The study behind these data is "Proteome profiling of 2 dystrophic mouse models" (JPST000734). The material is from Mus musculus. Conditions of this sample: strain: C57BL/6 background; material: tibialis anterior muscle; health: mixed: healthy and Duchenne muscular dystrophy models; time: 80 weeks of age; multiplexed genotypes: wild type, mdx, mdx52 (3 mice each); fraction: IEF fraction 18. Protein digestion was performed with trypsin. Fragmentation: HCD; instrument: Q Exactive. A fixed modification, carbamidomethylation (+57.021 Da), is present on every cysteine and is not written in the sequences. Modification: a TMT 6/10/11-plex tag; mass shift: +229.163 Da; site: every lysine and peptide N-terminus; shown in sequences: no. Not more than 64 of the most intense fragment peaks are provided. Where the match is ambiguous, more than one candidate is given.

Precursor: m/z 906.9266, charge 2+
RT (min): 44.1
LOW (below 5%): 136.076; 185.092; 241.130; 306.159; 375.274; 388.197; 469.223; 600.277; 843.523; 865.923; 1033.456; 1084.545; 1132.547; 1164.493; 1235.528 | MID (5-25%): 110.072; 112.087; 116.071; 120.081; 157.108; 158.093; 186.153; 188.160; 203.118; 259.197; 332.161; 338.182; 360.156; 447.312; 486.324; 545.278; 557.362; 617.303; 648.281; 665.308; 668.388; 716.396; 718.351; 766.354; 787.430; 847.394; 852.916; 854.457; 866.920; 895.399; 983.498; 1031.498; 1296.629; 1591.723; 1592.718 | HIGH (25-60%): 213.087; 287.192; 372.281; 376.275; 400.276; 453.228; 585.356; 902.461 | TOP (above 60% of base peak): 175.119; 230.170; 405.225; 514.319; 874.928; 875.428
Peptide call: GLNAMAN(deam)ETP(ox)DFMR
Match confidence: 85%
Lower-ranked matches: GLNAM(ox)AN(deam)ETPDFMR (10%)
The doubt is over which residue is modified.
Theoretical neutral mass: 1811.8385 Da | Error: +0.1 ppm | Explained intensity: 52% | Cleavages seen: 12 of 13 | Residues whose order the peaks leave open: P10-D11
Marked peaks for the first candidate: 175.119 y1, 306.159 y2, 453.228 y3, 287.192 b1, 400.276 b2, 514.319 b3, 585.356 b4, 716.396 b5, 787.430 b6, 902.461 b7, 1031.498 b8, 1132.547 b9, 157.108 y1-H2O, 158.093 y1-NH3, 259.197 a1, 372.281 a2, 486.324 a3, 557.362 a4, 112.087 Imm-R-NH3, 120.081 Imm-F, 230.170 intact tag